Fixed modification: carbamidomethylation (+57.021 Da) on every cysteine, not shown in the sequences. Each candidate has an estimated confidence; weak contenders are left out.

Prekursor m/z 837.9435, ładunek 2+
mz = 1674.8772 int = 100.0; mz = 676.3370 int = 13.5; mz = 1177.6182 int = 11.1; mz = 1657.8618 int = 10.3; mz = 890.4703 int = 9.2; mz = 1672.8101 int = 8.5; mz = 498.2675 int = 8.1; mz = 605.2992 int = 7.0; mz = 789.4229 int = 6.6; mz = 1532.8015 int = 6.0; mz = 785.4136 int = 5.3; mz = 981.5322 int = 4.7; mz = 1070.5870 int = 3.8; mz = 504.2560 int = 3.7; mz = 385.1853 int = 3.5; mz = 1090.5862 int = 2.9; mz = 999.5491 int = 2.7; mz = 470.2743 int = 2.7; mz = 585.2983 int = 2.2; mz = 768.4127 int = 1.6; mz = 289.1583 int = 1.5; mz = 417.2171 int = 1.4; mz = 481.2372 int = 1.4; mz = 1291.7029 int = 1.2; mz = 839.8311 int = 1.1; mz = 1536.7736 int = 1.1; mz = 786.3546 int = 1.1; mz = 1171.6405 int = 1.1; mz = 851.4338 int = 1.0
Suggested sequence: AAQNISK[Lactyl]TIATSQNR, 90%
Modified residues: lactylation on K7 | Precursor mass error: +1.7 ppm | Share of listed intensity explained: 88% | Cleavages seen: 11 of 14 | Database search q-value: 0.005 | Source protein: Prohibitin-2 (Phb2, O35129) | Organism: Mus musculus | Precursor neutral mass: 1673.872 Da | Order not fixed by the main ion series: Q3-N4, N14-R15
Annotated peaks:
ion	m/z
y2	289.1583
b4	385.1853
y3	417.2171
a5	470.2743
b5-NH3	481.2372
b5	498.2675
y4	504.2560
b6	585.2983
y5	605.2992
y6	676.3370
b7	785.4136
y7	789.4229
y8	890.4703
b9-H2O	981.5322
b9	999.5491
b10	1070.5870
y9	1090.5862
b11	1171.6405
y10	1177.6182
y13	1532.8015
p	1674.8772

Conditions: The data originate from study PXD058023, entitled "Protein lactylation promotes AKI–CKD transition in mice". Sampled organism(s): Mus musculus. Conditions of this sample: material: kidney. Protease for the digest: trypsin. The instrument used was timsTOF Pro. Fragment m/z values are singly charged equivalents where a charge could be assigned, and as recorded otherwise.